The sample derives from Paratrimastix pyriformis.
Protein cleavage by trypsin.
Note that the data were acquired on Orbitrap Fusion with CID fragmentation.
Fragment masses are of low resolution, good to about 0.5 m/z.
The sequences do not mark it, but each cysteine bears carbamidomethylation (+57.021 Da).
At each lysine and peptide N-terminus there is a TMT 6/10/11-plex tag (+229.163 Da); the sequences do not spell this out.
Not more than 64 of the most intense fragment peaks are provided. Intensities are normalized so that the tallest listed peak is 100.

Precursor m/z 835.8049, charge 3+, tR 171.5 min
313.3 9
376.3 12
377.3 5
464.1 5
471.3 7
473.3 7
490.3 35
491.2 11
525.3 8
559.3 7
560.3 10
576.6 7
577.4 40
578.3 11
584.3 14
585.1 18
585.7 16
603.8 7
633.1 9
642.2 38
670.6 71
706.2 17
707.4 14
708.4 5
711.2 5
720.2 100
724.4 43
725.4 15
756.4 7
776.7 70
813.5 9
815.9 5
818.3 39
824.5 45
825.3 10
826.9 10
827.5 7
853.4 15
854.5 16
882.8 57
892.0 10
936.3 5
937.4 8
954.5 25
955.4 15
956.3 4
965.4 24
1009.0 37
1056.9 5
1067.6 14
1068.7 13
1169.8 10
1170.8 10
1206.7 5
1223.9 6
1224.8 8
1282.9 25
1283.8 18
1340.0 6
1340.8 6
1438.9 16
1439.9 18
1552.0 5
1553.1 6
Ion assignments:
- 376.3: y1 +K
- 490.3: y2 +N
- 577.4: y3 +S
- 724.4: y4 +F
- 853.4: y5 +E
- 954.5: y6 +T
- 1067.6: y7 +I
- 1223.9: y9 +GV
- 471.3: b3 +GAI
- 756.4: b6 +IGN[+0.9840]
- 813.5: b7 +G
- 585.1: b11++
- 1282.9: b12 +I
- 642.2: b12++
- 670.6: b13++ +G
- 1438.9: b14 +V
- 720.2: b14++
- 1552.0: b15 +I
- 776.7: b15++
- 826.9: b16++ +T
- 1009.0: b19++ +EFS
- 473.3: y2-NH3
- 559.3: y3-H2O
- 560.3: y3-NH3
- 937.4: y6-NH3
- 1206.7: y9-NH3
- 633.1: b12-H2O++
- 818.3: b16-H2O++
- 584.3: b4 or y8++
- 965.4: b18++ or b9-H2O
- 491.2: y2 isotope
- 578.3: y3 isotope
- 725.4: y4 isotope
- 955.4: y6 isotope
- 1283.8: b12 isotope
Best match: GAIIGN[+0.9840]GIGDAIGVITEFSNK
ID confidence: 95%
Mass error: +1.5 ppm | Matched intensity: 70% | Backbone bonds with an ion: 13 of 20 | From protein: ADPribosylglycohydrolase superfamily protein (PAPYR_3666, A0ABQ8UP89) | Protein positions: 78-98 | Observed mass: 2504.393 Da | Residues the ladder does not order: G1-I3, I4-N6, I8-A11